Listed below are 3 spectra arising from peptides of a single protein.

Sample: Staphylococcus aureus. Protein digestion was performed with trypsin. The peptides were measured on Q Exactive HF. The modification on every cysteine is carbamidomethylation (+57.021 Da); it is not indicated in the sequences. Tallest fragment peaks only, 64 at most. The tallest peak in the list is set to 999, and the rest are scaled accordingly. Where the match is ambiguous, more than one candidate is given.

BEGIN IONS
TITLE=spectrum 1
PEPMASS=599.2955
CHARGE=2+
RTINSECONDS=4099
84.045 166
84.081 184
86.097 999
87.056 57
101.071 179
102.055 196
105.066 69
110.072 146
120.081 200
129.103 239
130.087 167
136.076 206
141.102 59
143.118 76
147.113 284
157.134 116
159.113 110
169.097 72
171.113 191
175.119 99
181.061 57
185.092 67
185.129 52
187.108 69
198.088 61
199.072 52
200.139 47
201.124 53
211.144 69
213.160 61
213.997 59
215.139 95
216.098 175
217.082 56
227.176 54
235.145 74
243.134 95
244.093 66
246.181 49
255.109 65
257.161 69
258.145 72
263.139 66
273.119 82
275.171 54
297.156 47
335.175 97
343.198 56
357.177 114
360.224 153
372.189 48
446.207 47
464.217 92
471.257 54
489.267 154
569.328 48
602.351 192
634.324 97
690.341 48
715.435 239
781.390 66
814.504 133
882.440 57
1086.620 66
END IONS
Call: VSETFGIEGMK, near certain
Marked peaks:
86.097 imm. L/I
147.113 y1
129.103 y1-H2O
120.081 imm. F
102.055 imm. E
84.081 imm. K-NH3
130.087 y1-NH3
84.045 imm. E-H2O
357.177 int. GIEG
159.113 a2
634.324 y6
335.175 y3
464.217 y4
169.097 b2-H2O
187.108 b2
781.390 y7
882.440 y8
446.207 y4-H2O

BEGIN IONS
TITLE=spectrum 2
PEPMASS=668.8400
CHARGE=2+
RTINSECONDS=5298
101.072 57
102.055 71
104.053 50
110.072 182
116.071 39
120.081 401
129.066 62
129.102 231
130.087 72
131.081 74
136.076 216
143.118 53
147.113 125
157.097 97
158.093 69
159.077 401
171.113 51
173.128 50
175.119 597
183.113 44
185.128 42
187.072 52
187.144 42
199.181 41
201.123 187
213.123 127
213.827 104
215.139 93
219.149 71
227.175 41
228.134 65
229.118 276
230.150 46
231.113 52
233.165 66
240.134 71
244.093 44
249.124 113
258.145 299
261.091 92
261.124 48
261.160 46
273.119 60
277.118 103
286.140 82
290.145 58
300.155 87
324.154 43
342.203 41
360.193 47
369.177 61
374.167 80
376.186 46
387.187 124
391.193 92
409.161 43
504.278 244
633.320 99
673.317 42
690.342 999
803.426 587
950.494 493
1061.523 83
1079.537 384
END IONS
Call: TGVEFLGELTDR, near certain
Marked peaks:
690.342 y6
175.119 y1
803.426 y7
950.494 y8
120.081 imm. F
159.077 b2
1079.537 y9
258.145 b3
229.118 int. VE
504.278 y4
129.102 int. GV-CO
201.123 int. VE-CO
387.187 b4
249.124 int. EF-CO
277.118 int. EF
633.320 y5
157.097 int. GV
215.139 int. LT
391.193 y3
300.155 int. LGE
1061.523 y9-H2O
286.140 int. GVE
374.167 y3-NH3
131.081 a2
102.055 imm. E
240.134 b3-H2O
158.093 y1-NH3
233.165 int. FL-CO
369.177 b4-H2O
273.119 y2-NH3
290.145 y2
143.118 int. LG-CO
187.072 int. GE
171.113 int. LG
261.160 int. FL
230.150 a3
376.186 int. VEF
673.317 y6-NH3
187.144 int. LT-CO

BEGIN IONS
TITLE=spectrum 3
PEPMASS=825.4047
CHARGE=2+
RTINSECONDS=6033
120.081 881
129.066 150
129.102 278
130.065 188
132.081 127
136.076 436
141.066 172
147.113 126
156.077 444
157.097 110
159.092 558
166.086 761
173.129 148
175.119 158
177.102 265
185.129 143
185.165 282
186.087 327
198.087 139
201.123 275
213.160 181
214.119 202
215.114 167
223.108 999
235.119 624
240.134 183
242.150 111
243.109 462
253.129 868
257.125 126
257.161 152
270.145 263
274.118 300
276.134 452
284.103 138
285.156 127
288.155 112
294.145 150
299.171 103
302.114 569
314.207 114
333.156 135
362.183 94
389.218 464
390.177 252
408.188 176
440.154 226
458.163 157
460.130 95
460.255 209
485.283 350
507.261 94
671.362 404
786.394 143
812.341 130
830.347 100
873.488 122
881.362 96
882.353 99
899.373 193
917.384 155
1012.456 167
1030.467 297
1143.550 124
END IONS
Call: EKDDNDLSILVGGAGF, near certain
Marked peaks:
223.108 y2
120.081 imm. F
166.086 y1
243.109 int. GGAG
276.134 y3-H2O
186.087 int. GGA
1030.467 b9
214.119 int. VGG
899.373 b8-H2O
240.134 b2-H2O
408.188 y5
1012.456 b9-H2O
917.384 b8
294.145 y3
333.156 y4-H2O
812.341 b7-H2O
285.156 int. VGGA
1143.550 b10
314.207 int. LSI
830.347 b7
460.130 int. DDND
507.261 y6

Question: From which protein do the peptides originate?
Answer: Type II NADH:quinone oxidoreductase (SAV0941, Q99VE0).

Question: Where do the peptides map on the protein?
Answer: VSETFGIEGMK (112-122), EKDDNDLSILVGGAGF (153-168), TGVEFLGELTDR (169-180).

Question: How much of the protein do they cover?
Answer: Sequence coverage is 10% (39 of 402 residues).